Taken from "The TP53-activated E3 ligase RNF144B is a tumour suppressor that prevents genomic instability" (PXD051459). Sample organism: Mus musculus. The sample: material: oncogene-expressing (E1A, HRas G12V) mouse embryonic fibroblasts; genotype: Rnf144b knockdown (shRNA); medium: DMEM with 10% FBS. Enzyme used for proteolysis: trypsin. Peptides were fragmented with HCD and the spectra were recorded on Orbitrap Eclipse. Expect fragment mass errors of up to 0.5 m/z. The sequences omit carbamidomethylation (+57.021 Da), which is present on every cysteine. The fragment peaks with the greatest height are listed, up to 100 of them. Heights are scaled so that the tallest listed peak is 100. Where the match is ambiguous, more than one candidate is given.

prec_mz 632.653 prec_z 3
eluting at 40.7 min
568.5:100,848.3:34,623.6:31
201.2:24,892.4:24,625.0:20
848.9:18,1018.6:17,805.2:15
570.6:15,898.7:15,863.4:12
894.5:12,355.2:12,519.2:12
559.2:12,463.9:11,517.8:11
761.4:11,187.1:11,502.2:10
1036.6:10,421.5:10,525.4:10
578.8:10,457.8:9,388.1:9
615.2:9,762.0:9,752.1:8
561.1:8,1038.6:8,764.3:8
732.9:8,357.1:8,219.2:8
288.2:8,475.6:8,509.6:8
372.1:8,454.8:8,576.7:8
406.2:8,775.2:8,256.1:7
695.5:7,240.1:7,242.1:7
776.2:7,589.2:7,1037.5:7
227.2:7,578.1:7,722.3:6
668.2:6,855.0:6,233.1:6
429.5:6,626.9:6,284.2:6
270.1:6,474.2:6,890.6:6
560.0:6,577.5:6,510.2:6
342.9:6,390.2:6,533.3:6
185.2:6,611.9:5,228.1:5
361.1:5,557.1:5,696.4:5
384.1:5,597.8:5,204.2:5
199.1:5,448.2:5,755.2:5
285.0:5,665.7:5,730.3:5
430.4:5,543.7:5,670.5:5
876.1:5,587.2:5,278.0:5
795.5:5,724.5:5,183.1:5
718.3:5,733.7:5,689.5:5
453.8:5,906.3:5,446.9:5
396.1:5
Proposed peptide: SLSSGESLPGSPTHSLSPR - very strong
PTMs: none
Molecular formula: C79H130N24O30
Calculated mass: 1894.9385 Da
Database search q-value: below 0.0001
Protein: Microtubule-associated serine/threonine-protein kinase 4 (Mast4, Q811L6)
Residues the ladder does not order: S1-L2, S4-E6, G10-S11, P12-H14, S15-R19
Peak labels: 568.5 [y11²⁺], 848.3 [y17²⁺], 201.2 [b2], 625.0 [y12²⁺], 805.2 [y16²⁺], 894.5 [y8], 559.2 [y5], 761.4 [b8 or y15²⁺], 502.2 [b11²⁺ or y15-H2O³⁺], 561.1 [b6], 1038.6 [y10], 288.2 [b3]